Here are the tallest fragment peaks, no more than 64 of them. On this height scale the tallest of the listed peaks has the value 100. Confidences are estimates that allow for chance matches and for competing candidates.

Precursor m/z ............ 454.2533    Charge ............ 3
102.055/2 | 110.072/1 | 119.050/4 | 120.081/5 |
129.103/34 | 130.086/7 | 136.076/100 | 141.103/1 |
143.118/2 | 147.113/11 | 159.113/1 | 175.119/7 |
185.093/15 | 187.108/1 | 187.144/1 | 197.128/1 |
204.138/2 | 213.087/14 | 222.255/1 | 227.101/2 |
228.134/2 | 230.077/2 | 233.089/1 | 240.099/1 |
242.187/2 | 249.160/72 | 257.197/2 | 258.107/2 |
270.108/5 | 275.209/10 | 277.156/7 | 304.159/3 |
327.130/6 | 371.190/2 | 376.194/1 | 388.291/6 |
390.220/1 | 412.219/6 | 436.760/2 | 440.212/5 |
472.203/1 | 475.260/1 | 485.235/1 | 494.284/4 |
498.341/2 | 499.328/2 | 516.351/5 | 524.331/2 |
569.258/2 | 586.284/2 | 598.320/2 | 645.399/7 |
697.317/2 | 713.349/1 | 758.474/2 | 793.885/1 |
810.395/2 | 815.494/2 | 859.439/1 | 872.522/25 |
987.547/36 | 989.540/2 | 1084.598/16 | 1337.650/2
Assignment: YIPDGGLEQLKK
Conf.: confident, 99%
Theoretical neutral mass: 1359.7398 Da
Error: -1.3 ppm
Matched intensity: 86%
Bonds covered: 10 of 11
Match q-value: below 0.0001
Species: Verticillium dahliae
What each peak is: 147.113 (y1), 275.209 (y2), 388.291 (y3), 516.351 (y4), 645.399 (y5), 758.474 (y6), 815.494 (y7), 872.522 (y8), 436.760 (y8^2), 987.547 (y9), 494.284 (y9^2), 1084.598 (y10), 277.156 (b2), 129.103 (y1-18), 130.086 (y1-17), 257.197 (y2-18), 498.341 (y4-18), 499.328 (y4-17), 249.160 (a2), 185.093 (int(PD-28)), 213.087 (int(PD)), 228.134 (int(GGL)), 230.077 (int(DGG)), 240.099 (int(EQ-18)), 242.187 (int(LK)), 258.107 (int(EQ)), 270.108 (int(PDG)), 327.130 (int(PDGG)), 371.190 (int(LEQ)), 440.212 (int(PDGGL)), 569.258 (int(PDGGLE)), 102.055 (immonium E), 136.076 (immonium Y)

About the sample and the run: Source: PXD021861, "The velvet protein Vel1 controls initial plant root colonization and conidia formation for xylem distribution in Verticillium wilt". Material from Verticillium dahliae JR2 was analysed. Conditions of this sample: strain: JR2; material: mycelium; medium: potato dextrose medium; time: 72 h growth; extract: GFP-Trap affinity pull-down. The protein sample was treated with trypsin for digestion. The peptides were measured on Q Exactive HF. These are deconvoluted peaks, so an ion of higher charge, the precursor included, can appear at its 1+ m/z.